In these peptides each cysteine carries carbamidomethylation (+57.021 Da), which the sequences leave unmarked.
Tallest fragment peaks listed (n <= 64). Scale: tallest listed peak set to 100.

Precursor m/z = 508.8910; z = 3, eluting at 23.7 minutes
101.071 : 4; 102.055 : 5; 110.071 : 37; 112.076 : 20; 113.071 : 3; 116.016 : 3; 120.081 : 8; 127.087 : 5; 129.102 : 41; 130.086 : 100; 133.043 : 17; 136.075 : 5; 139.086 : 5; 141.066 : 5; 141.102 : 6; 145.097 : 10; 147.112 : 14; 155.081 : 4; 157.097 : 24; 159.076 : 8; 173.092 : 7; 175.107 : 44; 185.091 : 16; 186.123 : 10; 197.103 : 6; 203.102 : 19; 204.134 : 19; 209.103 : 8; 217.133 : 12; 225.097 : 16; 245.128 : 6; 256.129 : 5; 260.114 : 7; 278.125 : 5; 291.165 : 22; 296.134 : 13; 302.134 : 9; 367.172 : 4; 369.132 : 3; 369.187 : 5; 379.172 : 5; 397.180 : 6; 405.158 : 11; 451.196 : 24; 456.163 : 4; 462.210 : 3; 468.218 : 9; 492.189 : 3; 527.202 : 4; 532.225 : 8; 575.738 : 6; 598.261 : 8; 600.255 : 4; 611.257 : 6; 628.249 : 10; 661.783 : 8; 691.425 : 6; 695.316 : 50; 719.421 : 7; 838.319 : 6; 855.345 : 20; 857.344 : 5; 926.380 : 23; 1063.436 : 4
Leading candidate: TTTASHACPFCSGK (prob. 0.99)
Mods: only the fixed ones
Molecular formula: C62H97N19O22S2
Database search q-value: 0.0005
Protein: Uncharacterized protein YuiA (yuiA, O32110)
Specificity: one end was not made by the enzyme
Residues whose order the peaks leave open: none
Identified fragments: {"147.112": "y1 +K", "204.134": "y2 +G", "291.165": "y3 +S", "451.196": "y4 +C", "598.261": "y5 +F", "695.316": "y6 +P", "855.345": "y7 +C", "926.380": "y8 +A", "1063.436": "y9 +H", "532.225": "y9 2+", "575.738": "y10 2+ +S", "611.257": "y11 2+ +A", "661.783": "y12 2+ +T", "203.102": "b2 +TT", "129.102": "y1-H2O", "130.086": "y1-NH3", "186.123": "y2-H2O", "838.319": "y7-NH3", "185.091": "b2-H2O", "175.107": "a2", "141.066": "internal AS-H2O", "145.097": "internal TA-CO", "155.081": "internal TA-H2O", "159.076": "internal AS", "173.092": "internal TA", "197.103": "internal SH-CO", "209.103": "internal HA", "217.133": "internal PF-CO", "225.097": "internal SH", "245.128": "internal PF", "278.125": "internal ASH-H2O", "296.134": "internal ASH", "367.172": "internal ASHA", "369.132": "internal HAC", "397.180": "internal TASH", "405.158": "internal CPF", "456.163": "internal SHAC", "492.189": "internal PFCS", "110.071": "immonium H", "120.081": "immonium F", "133.043": "immonium C(cam)"}

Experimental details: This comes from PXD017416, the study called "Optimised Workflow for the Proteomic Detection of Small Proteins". Species sampled: Bacillus subtilis subsp. subtilis str. 168. Experimental condition: strain: 168 trp+; material: cells (intracellular proteins); extract: Lys-C digest; method: Q Exactive, HCD. Peptide fragmentation: HCD.